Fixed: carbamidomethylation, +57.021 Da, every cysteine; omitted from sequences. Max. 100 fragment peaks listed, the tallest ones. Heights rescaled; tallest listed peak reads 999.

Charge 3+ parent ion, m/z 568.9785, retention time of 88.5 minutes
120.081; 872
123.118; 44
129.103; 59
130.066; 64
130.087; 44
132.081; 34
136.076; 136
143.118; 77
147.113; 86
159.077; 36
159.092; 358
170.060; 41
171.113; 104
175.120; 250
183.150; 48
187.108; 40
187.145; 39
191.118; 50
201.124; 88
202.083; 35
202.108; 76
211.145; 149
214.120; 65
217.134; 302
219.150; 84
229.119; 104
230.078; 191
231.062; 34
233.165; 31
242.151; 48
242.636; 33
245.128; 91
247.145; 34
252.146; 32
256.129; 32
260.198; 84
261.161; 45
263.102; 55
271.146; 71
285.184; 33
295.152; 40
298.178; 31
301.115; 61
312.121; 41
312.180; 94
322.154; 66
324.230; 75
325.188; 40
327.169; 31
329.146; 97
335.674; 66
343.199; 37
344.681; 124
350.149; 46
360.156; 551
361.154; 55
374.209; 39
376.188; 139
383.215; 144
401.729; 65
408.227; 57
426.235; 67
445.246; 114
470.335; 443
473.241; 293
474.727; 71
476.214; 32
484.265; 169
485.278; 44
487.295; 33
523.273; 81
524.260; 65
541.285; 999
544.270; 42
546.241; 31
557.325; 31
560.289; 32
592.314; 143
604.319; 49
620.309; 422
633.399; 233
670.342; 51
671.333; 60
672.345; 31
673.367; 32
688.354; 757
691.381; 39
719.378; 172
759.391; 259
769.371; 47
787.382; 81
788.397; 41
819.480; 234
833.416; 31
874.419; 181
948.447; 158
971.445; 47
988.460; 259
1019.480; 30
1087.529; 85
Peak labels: 129.103 -> y1-H2O, 130.087 -> y1-NH3, 136.076 -> imm(Y), 143.118 -> a2, 147.113 -> y1, 159.092 -> imm(W), 171.113 -> b2, 187.145 -> y3++, 242.151 -> b3, 260.198 -> y2, 324.230 -> internal PLI, 325.188 -> b4-H2O, 343.199 -> b4, 374.209 -> internal YPL, 401.729 -> y6-NH3++, 426.235 -> b5-H2O, 470.335 -> y4, 487.295 -> internal YPLI, 557.325 -> b6, 560.289 -> internal WYPL, 633.399 -> y5, 759.391 -> a8, 769.371 -> b8-H2O, 787.382 -> b8, 819.480 -> y6
Assignment: VAATTLDDVWYPLIK
Estimated confidence: very strong
Modified residues: none | Stretches of unproven order: V1-A2, T5-L6

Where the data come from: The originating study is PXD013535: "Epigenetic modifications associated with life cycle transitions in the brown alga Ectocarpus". The sample was prepared from Ectocarpus siliculosus. The enzyme used for digestion was trypsin. Mass spectrometer: Q Exactive HF-X. Fragmentation method: HCD.